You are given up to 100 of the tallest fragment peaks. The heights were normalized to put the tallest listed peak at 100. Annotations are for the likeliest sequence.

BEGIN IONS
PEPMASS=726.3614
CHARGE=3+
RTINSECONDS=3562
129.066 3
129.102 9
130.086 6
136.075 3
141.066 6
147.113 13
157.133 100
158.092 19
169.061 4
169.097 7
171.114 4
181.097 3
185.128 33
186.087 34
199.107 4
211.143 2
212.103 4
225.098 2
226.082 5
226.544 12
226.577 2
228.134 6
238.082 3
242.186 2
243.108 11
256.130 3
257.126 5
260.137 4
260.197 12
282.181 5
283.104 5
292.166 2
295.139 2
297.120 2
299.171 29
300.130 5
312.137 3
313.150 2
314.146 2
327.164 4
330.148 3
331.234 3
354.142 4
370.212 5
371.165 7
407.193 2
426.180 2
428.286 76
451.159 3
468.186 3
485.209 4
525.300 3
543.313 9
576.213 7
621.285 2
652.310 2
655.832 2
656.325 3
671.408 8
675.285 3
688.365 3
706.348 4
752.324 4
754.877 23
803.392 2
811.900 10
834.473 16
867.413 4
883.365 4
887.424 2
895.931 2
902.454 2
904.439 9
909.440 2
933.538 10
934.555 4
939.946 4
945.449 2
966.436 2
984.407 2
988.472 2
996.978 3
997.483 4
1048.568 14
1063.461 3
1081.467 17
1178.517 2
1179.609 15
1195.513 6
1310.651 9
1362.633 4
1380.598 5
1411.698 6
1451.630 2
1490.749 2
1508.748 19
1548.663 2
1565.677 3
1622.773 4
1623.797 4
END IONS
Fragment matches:
- 147.113: y1
- 260.197: y2
- 331.234: y3
- 428.286: y4
- 543.313: y5
- 671.408: y6
- 834.473: y7
- 933.538: y8
- 1048.568: y9
- 1179.609: y10
- 1310.651: y11
- 655.832: y11^2
- 1411.698: y12
- 706.348: y12^2
- 1508.748: y13
- 754.877: y13^2
- 811.900: y14^2
- 904.439: y16^2
- 996.978: y18^2
- 185.128: b2
- 299.171: b3
- 370.212: b4
- 129.102: y1-18
- 130.086: y1-17
- 242.186: y2-18
- 525.300: y5-18
- 1490.749: y13-18
- 803.392: y14-17^2
- 867.413: y15-17^2
- 895.931: y16-17^2
- 988.472: y18-17^2
- 652.310: b7-17
- 157.133: a2
- 129.066: AG internal
- 158.092: NA-28 internal
- 169.097: PA internal
- 171.114: PT-28 internal
- 181.097: PT-18 internal
- 186.087: NA internal
- 199.107: PT internal
- 212.103: NP internal
- 228.134: IN internal
- 243.108: QN internal
- 257.126: AGQ internal
- 282.181: PAL internal
- 292.166: YK internal
- 295.139: NPT-18 internal
- 300.130: GQN internal
- 312.137: PTM-18 internal
- 313.150: NPT internal
- 330.148: PTM internal
- 371.165: NAGQ internal
- 407.193: YKD internal
- 576.213: PTMMD internal
- 675.285: PTMMDV internal
- 136.075: immonium Y
- 997.483: y18^2+i
Hits:
1. AINAGQNPTMMDVYKDPALK [high, 99%]
PTMs: none | Theoretical neutral mass: 2176.0657 Da | Share of listed intensity explained: 79% | Bond coverage: 17 of 19 | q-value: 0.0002 | Protein: Carbohydrate ABC transporter substrate-binding protein, CUT1 family (Ferpe_0504, H9UAU9) | Residues: 334-353 | Species: Fervidobacterium pennivorans | Observed mass: 2176.062 Da | Order not shown by the fragments: A1-I2, G5-Q6

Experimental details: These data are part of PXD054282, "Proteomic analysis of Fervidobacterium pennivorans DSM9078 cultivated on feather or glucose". Sample source (organism): Fervidobacterium pennivorans DSM 9078. Experimental condition: strain: DSM 9078; genome: CP003260. The enzyme used for digestion was trypsin. Run on Orbitrap Exploris 480.